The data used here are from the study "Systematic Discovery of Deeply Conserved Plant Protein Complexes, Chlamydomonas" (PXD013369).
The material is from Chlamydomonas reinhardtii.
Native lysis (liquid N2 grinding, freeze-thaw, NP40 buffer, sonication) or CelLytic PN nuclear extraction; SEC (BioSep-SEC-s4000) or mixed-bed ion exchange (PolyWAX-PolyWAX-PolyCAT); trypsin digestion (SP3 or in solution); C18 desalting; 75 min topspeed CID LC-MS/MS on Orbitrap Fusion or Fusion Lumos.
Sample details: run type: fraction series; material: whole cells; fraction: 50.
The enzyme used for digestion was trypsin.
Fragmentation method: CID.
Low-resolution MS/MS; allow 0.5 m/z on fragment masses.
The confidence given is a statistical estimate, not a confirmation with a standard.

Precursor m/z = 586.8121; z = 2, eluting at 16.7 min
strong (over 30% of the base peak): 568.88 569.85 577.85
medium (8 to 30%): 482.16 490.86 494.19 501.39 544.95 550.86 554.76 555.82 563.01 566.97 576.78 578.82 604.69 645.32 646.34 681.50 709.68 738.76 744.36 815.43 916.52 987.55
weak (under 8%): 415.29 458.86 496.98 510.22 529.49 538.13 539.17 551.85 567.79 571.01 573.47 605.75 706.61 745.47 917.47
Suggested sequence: GQATAVYHVAR
Probability: 0.99
PTMs: none
Chemical formula: C51H81N17O15
Theoretical neutral mass: 1171.6098 Da
Precursor error: -0.1 ppm
Intensity explained: 32%
Bond coverage: 6 of 10
Protein match: Inosine-5'-monophosphate dehydrogenase (CHLRE_14g614300v5, A8JAP7)
Position in protein: 337-347
Observed mass: 1171.610 Da
Peak assignments:
y8 2+: 458.86
y4: 482.16
y9 2+: 494.19
b6-H2O: 510.22
p-H2O 2+: 577.85
y5: 645.32
y5 isotope: 646.34
y6: 744.36
y6 isotope: 745.47
y7: 815.43
y8: 916.52
y8 isotope: 917.47
y9: 987.55